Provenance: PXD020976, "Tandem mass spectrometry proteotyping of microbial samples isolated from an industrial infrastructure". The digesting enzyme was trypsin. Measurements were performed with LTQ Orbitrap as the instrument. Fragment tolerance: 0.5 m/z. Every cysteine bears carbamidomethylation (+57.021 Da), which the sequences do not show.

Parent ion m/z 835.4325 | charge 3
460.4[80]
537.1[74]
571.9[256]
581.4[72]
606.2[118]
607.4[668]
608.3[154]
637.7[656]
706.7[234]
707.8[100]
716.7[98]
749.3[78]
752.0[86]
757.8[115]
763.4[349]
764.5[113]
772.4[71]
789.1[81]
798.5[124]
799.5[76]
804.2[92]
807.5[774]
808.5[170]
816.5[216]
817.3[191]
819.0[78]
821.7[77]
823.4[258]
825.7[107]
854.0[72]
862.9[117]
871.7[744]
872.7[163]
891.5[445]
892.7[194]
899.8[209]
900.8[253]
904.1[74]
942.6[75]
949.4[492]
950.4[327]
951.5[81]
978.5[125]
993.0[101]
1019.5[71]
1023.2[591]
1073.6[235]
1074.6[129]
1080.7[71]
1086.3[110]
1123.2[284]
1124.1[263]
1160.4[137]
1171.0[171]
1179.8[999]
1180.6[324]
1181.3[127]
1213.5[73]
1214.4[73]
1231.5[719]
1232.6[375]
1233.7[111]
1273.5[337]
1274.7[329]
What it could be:
1) VPALGYGTWQSAPGEVGAGVFEALK, 90%
Theoretical neutral mass: 2503.2747 Da; Precursor error: +0.4 ppm; Intensity explained: 63%; Bonds covered: 10 of 24; Protein match: Aldehyde reductase I (LEL_02259, A0A162K995); Observed mass: 2503.276 Da
Fragment assignments:
y4	460.4
y5	607.4
y5 M+1	608.3
y13^2	637.7
y15^2	716.7
b15^2	757.8
y7	763.4
y7 M+1	764.5
b16-18^2	798.5
b16^2	807.5
y8-18	816.5
b18^2	871.7
y9	891.5
y9 M+1	892.7
b19^2	899.8
b20^2	949.4
b21^2	1023.2
b10	1073.6
b10 M+1	1074.6
b23^2	1123.2
b24^2	1179.8
b12-18	1213.5
b12	1231.5
b12 M+1	1232.6
y13	1273.5